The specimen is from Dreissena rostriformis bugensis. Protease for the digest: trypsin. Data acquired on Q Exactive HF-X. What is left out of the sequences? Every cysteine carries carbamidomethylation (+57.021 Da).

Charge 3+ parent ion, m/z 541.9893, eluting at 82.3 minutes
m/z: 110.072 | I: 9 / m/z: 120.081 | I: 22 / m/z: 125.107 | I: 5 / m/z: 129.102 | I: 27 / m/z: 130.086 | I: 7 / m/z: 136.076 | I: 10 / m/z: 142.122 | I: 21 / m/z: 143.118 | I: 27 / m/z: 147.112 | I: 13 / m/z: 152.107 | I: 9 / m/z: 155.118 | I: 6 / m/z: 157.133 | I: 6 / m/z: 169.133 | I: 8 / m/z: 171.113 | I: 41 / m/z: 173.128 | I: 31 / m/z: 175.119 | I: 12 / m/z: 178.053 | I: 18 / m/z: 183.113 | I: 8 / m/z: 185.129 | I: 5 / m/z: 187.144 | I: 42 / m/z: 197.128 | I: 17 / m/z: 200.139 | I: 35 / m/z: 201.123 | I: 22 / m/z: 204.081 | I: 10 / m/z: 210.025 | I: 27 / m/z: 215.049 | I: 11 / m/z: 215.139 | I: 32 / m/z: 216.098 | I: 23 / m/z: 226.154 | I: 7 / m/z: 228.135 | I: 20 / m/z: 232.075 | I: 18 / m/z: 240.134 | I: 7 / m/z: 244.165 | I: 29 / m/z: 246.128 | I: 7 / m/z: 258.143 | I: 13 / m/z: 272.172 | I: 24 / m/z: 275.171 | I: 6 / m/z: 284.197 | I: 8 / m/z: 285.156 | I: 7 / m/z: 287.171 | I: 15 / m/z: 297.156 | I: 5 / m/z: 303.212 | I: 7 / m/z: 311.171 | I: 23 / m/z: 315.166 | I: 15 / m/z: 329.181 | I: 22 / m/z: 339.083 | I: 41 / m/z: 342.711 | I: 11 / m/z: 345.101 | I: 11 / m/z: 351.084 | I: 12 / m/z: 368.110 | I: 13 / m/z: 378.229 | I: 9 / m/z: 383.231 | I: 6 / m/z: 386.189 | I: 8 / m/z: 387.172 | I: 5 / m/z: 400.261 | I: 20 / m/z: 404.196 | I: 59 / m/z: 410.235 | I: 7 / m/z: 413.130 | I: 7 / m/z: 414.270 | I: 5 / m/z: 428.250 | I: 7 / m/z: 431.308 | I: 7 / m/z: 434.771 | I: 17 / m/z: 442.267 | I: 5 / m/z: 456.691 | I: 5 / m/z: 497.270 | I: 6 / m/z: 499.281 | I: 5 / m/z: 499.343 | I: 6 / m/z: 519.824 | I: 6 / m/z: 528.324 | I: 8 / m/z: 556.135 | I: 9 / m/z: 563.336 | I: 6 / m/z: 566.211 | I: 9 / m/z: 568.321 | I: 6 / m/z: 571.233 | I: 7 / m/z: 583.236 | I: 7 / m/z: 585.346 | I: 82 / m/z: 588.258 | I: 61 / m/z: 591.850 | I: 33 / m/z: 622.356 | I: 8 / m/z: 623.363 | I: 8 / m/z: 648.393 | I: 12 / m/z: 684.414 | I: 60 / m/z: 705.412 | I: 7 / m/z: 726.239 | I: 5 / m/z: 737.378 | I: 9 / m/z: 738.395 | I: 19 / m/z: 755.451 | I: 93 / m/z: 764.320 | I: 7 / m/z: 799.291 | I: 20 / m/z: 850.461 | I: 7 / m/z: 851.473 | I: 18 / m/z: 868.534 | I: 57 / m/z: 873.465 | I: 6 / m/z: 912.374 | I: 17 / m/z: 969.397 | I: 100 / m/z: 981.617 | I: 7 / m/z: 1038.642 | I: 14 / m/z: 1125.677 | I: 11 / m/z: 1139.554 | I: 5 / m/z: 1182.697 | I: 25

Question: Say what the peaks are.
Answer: y1 +R (175.119) | y2 +P (272.172) | y4 +QK (528.324) | y5 +G (585.346) | y6 +V (684.414) | y6 2+ (342.711) | y7 +A (755.451) | y7 2+ (378.229) | y8 +L (868.534) | y8 2+ (434.771) | y9 +L (981.617) | y10 +G (1038.642) | y10 2+ (519.824) | y11 +S (1125.677) | y11 2+ (563.336) | y12 +G (1182.697) | y12 2+ (591.850) | y13 2+ +L (648.393) | y14 2+ +N (705.412) | b2 +LT (215.139) | b3 +N (329.181) | b4 +L (442.267) | b5 +G (499.281) | y5-NH3 (568.321) | b2-H2O (197.128) | b3-H2O (311.171) | a2 (187.144) | a4 (414.270) | internal AVG (228.135) | internal LGS-H2O (240.134) | internal LGS (258.143) | internal GLL (284.197) | internal NLG (285.156) | internal LGSG (315.166)

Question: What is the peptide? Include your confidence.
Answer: LTNLGSGLLAVGQKPR
Confidence: very strong, 99%

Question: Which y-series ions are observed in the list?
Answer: y1, y2, y4, y5, y6, y7, y8, y9, y10, y11, y12, y13 and y14.